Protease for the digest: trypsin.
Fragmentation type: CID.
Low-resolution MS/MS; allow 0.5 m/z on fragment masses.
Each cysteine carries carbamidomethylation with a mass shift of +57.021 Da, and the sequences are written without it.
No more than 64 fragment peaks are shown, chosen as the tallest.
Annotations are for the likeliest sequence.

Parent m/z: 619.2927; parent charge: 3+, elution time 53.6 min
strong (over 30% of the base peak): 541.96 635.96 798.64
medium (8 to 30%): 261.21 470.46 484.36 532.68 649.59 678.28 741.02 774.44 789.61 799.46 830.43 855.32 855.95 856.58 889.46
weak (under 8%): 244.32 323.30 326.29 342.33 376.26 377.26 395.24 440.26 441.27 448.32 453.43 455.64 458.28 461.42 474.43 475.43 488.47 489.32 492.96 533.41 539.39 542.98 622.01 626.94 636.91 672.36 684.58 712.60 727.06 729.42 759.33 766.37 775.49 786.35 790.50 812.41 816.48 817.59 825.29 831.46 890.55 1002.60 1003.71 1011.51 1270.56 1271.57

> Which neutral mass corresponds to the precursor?
Result 1854.856 Da; calc: (m/z − 1.00728) × 3.

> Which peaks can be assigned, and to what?
261.21 is y2, 376.26 is y3, 489.32 is y4, 774.44 is y7, 889.46 is y8, 649.59 is y12++, 672.36 is b6, 729.42 is b7, 830.43 is b8, 484.36 is b9++, 541.96 is b10++, 1270.56 is b12, 635.96 is b12++, 684.58 is b13++, 741.02 is b14++, 798.64 is b15++, 855.32 is b16++, 470.46 is y13-H2O+++, 812.41 is b8-H2O, 789.61 is b15-H2O++, 532.68 is b15+++ or b10-H2O++, 775.49 is y7 13C, 831.46 is b8 13C, 890.55 is y8 13C, 1271.57 is b12 13C

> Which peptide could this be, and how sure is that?
  GDRTEIGTHDGMPLDNK	firm, 99%

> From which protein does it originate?
NADH dehydrogenase subunit (B9G79_03950, A0A1Z3N5N0, Bdellovibrio bacteriovorus), residues 172 to 188.

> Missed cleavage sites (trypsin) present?
1 missed: after R3.

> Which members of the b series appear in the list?
b6, b7, b8, b9, b10, b12, b13, b14, b15 and b16.